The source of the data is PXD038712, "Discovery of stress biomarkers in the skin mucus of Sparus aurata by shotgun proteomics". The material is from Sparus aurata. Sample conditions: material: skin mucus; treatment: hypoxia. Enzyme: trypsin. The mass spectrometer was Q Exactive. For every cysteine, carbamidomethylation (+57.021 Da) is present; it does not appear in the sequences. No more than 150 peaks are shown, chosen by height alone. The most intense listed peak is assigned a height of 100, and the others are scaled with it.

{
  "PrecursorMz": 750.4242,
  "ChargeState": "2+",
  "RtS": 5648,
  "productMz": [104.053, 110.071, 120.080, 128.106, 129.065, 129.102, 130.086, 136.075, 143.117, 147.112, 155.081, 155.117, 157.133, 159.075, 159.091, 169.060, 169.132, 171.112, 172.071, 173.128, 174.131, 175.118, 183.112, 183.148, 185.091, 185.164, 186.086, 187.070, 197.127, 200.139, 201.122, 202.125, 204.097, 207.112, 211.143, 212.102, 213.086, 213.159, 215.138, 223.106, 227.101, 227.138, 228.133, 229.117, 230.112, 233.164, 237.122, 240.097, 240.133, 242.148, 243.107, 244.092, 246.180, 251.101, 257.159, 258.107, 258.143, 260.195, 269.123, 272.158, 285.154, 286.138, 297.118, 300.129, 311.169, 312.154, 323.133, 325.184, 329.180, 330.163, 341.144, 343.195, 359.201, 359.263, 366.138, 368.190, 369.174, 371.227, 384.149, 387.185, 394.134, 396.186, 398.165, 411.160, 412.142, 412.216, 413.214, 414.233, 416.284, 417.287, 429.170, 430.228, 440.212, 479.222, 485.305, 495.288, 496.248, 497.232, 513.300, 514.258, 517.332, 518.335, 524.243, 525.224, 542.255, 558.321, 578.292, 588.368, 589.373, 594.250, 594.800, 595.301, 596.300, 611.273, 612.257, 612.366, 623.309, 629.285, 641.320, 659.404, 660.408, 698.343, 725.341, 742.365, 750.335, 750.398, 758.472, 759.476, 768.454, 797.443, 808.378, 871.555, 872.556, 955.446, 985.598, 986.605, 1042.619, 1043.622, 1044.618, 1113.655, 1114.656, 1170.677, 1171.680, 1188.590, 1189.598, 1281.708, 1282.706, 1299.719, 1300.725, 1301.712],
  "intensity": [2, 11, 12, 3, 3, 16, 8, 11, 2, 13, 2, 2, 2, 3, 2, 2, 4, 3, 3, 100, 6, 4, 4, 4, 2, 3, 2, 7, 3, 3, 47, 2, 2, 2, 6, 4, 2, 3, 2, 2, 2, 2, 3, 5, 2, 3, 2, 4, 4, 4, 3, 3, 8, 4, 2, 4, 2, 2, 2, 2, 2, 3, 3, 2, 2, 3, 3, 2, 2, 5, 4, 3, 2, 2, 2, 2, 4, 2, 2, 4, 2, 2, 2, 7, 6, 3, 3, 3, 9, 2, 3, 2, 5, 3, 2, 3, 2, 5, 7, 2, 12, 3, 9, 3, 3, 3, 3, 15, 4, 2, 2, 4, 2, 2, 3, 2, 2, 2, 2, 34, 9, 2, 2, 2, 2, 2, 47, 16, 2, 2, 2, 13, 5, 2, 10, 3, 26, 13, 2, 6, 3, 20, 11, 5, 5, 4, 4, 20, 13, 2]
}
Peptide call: TVEGAGNIVAATGLVK 99%
Formula: C65H114N18O22
Monoisotopic mass: 1498.8355 Da
From protein: Alpha-synuclein-like (LOC115593266, A0A671VE22)
Peaks accounted for:
173.13 → a2+
201.12 → b2+
758.47 → y8+
659.40 → y7+
1042.62 → y11+
1170.68 → y13+
1299.72 → y14+
129.10 → y1-H2O+
759.48 → y8+ 13C
588.37 → y6+
147.11 → y1+
1043.62 → y11+ 13C
871.56 → y9+
1300.73 → y14+ 13C
517.33 → y5+
1171.68 → y13+ 13C
985.60 → y10+
660.41 → y7+ 13C
416.28 → y4+
246.18 → y2+
130.09 → y1-NH3+
513.30 → y11-NH3++
187.07 → internal EG
1113.66 → y12+
174.13 → a2+ 13C
330.16 → b3+
872.56 → y9+ 13C
497.23 → b6-H2O+
440.21 → b5-H2O+
229.12 → internal VE
212.10 → internal ATG-H2O
240.10 → internal EGA-H2O
369.17 → b4-H2O+
387.19 → b4+
258.11 → internal EGA
589.37 → y6+ 13C
183.11 → b2-H2O+
1282.71 → y14-H2O+ 13C
1281.71 → y14-H2O+
242.15 → internal VAA
612.26 → b7-NH3+
185.16 → internal IV-CO
1114.66 → y12+ 13C
286.14 → internal VEG
243.11 → internal AGN
159.08 → internal TG
200.14 → internal NI-CO
312.15 → b3-H2O+
228.13 → internal NI
986.61 → y10+ 13C
129.07 → internal GA
518.34 → y5+ 13C
343.20 → internal VAAT
171.11 → internal VA
172.07 → internal GN
213.16 → internal IV
202.13 → b2+ 13C
272.16 → internal TGL
230.11 → internal ATG
143.12 → internal VA-CO
359.26 → y3+
285.15 → internal GNI
371.23 → y8-NH3++
629.29 → b7+
417.29 → y4+ 13C
186.09 → internal GAG
300.13 → internal GAGN
742.37 → b8+
611.27 → b7-H2O+
169.06 → internal EG-H2O
1044.62 → y11+ 13C2
725.34 → b8-NH3+